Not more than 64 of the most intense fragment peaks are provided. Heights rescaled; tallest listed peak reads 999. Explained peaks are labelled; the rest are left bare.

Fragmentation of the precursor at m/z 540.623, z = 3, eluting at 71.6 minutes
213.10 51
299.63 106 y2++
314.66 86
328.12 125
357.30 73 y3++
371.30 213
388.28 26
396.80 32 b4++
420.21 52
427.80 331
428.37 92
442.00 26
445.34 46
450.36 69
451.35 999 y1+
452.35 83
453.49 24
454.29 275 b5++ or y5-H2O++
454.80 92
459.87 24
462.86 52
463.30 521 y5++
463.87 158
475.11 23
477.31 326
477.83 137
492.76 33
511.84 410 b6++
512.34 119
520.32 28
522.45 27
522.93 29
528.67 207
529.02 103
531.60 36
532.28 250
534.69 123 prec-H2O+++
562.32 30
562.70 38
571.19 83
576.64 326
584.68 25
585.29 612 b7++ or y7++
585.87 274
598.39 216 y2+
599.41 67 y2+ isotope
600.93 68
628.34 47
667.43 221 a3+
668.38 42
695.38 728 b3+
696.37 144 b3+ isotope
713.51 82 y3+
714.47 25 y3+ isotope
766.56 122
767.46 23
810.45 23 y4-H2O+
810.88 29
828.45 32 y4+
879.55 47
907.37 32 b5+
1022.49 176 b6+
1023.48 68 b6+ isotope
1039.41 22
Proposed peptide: [+304.2071]-FDQPDDFK[+304.2071]
Estimated probability: 99%
Molecular formula: C62[13C]14H112N12[15N]4O22 | Calculated monoisotopic mass: 1618.8488 Da | Explained intensity: 55% | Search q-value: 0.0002 | Protein's organism: Homo sapiens | Residues the ladder does not order: F1-Q3

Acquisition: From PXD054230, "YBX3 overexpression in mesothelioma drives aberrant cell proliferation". Organism of origin: Homo sapiens. The digest was prepared with trypsin. Recorded with CID fragmentation (instrument: Orbitrap Fusion Lumos). The fragment scans are low resolution (about ±0.5 m/z).